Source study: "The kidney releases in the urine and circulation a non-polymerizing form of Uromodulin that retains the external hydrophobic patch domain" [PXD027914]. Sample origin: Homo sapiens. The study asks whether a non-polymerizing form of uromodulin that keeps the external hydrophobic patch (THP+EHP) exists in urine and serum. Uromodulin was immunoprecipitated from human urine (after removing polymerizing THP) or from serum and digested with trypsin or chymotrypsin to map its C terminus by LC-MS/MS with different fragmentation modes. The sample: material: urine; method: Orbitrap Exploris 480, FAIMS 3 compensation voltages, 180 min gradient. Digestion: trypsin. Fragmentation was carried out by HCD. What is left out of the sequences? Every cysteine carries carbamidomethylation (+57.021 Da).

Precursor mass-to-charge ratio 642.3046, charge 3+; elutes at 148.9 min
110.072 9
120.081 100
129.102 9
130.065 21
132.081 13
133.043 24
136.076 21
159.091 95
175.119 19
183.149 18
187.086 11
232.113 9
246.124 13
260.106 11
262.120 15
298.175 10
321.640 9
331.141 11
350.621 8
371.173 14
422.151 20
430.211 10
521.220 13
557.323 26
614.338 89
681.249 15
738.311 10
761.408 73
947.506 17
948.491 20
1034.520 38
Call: FNCVCPLSWFGPWVR
ID confidence: almost certain
Modifications: only the fixed ones | Precursor error: +0.4 ppm | Backbone bonds with an ion: 10 of 14 | Organism: Homo sapiens | Neutral mass: 1923.892 Da
Peaks accounted for:
120.081,imm(F)
133.043,imm(C(cam))
159.091,imm(W)
175.119,y1
232.113,CV-CO internal
260.106,CV internal
262.120,b2
298.175,PLS internal
371.173,CPL internal
422.151,b3
521.220,b4
557.323,y4
614.338,y5
681.249,b5
761.408,y6
947.506,y7
1034.520,y8